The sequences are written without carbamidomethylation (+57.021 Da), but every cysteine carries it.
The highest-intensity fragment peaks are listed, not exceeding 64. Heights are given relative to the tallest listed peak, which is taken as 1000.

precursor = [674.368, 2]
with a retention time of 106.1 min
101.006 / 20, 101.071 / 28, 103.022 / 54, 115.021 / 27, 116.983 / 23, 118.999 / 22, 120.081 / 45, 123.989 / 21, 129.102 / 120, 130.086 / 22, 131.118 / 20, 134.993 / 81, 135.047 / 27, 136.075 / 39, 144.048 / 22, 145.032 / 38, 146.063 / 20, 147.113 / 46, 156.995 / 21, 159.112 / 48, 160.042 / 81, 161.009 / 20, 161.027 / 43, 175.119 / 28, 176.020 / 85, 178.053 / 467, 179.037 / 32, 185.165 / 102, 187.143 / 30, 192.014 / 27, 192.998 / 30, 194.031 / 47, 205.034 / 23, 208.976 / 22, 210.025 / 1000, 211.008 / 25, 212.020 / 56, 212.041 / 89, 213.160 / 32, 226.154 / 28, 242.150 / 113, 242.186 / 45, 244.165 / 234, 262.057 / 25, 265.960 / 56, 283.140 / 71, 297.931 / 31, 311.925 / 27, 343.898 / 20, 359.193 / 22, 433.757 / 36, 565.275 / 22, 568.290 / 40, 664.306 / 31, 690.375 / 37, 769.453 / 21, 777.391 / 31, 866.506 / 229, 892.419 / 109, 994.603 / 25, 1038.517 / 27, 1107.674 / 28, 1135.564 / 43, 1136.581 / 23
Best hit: IVPGQYFAIDPK 99%
Modified residues: none; Chemical formula: C65H98N14O17; Backbone bonds with an ion: 6 of 11; Protein match: Splicing factor 3B subunit 3 (Sf3b3, Q9W0M7); Location: 115-126; Observed mass: 1346.721 Da; Residues whose order the peaks leave open: I1-V2, G4-Y6, F7-I9
Peak labels: y1 at 147.113, y2 at 244.165, y3 at 359.193, y6 at 690.375, y9 at 1038.517, y10 at 1135.564, y10++ at 568.290, b2 at 213.160, y1-H2O at 129.102, y1-NH3 at 130.086, y2-H2O at 226.154, a2 at 185.165, immonium Q at 101.071, immonium F at 120.081, immonium Y at 136.075

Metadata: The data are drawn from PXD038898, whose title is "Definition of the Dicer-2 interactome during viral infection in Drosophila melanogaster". The sample under study is from Drosophila melanogaster. The study maps in vivo protein partners of Dicer-2 in adult fruit flies by anti-GFP immunoprecipitation and mass spectrometry. Dicer-2 null flies complemented with wild-type, helicase-mutant or RNase III-mutant GFP::Dicer-2 were compared with control lines (wild-type and GFP-expressing) after mock (TRIS) or Drosophila C virus injection, in triplicate. Whole flies lysed, anti-GFP immunoprecipitation (uMACS), methanol/ammonium acetate precipitation, reduction-alkylation, trypsin digestion; nanoLC C18 reversed-phase, Q Exactive Plus, positive mode DDA, HCD; spectral counting. Sample details: material: whole adult flies; extract: anti-GFP immunoprecipitate. The proteins were cleaved with trypsin.